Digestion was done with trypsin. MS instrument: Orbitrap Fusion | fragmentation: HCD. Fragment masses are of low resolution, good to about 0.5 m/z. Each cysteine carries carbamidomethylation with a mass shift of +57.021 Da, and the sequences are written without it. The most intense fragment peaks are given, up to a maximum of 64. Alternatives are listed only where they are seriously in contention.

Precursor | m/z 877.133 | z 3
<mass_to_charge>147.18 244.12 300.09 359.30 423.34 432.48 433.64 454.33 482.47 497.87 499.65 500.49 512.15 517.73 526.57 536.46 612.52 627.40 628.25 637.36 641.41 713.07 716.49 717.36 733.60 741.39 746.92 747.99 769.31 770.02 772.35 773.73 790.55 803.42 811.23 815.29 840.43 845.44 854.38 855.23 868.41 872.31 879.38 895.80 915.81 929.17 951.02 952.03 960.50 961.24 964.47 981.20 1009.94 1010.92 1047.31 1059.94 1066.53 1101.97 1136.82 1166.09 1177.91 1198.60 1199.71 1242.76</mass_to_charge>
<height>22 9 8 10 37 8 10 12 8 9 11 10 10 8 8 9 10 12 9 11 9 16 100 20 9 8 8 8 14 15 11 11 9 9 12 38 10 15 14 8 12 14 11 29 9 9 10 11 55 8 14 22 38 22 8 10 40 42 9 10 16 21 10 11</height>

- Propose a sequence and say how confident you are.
  #1 GELQALVEKDDLRGVTSNPAIFEK - 0.99

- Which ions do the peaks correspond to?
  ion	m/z
y(1)	147.18
b(3)	300.09
y(3)	423.34
b(5)-NH3	482.47
y(4)	536.46
b(6)	612.52
y(13)++	716.49
y(22)+++	815.29
b(8)	840.43
y(16)++	895.80
y(17)++	960.50
y(18)++	1009.94
b(20)++	1047.31
y(19)++	1066.53
y(20)++	1101.97
y(21)++	1166.09
b(22)++	1177.91
b(11)	1198.60
b(11) M+1	1199.71

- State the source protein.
  Transaldolase (tal, A0AAX3WE21), residues 28 to 51.

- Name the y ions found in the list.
  y1, y3, y4, y13, y16, y17, y18, y19, y20, y21 and y22.

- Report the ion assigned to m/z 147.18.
  m/z 147.18 is labelled y(1), which refers to the last residue (K), charge 1+.